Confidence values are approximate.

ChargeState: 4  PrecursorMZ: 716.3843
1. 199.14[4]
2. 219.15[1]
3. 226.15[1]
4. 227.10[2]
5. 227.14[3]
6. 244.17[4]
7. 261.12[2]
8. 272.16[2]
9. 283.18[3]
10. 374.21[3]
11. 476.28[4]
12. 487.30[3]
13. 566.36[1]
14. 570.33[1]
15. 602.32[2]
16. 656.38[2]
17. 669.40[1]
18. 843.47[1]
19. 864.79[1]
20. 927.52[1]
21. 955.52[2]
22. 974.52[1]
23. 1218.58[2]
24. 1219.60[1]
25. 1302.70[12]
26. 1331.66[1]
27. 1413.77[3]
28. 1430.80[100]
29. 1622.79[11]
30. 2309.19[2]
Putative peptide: [Carbamidomethyl]-ITPGKPYILTVPGHLDEMQLDIQAR [70%]
Observed mass: 2861.508 Da
Peak annotations:
1. 199.14[4] [n/a]
2. 219.15[1] [n/a]
3. 226.15[1] [n/a]
4. 227.10[2] [n/a]
5. 227.14[3] [n/a]
6. 244.17[4] [a2]
7. 261.12[2] [n/a]
8. 272.16[2] [b2]
9. 283.18[3] [n/a]
10. 374.21[3] [y3]
11. 476.28[4] [n/a]
12. 487.30[3] [y4]
13. 566.36[1] [n/a]
14. 570.33[1] [n/a]
15. 602.32[2] [y5]
16. 656.38[2] [n/a]
17. 669.40[1] [b12^2+]
18. 843.47[1] [y7]
19. 864.79[1] [n/a]
20. 927.52[1] [b8]
21. 955.52[2] [n/a]
22. 974.52[1] [y8]
23. 1218.58[2] [y10]
24. 1219.60[1] [n/a]
25. 1302.70[12] [n/a]
26. 1331.66[1] [y11]
27. 1413.77[3] [n/a]
28. 1430.80[100] [n/a]
29. 1622.79[11] [y14]
30. 2309.19[2] [y20]

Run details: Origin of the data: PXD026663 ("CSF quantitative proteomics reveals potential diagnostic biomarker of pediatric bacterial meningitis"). Organism of origin: Homo sapiens. Experimental condition: material: cerebrospinal fluid. The peptides come from proteins digested with trypsin. Tandem mass spectra were obtained on Q Exactive. Fragment peaks have been charge-reduced to 1+ wherever their charge could be determined.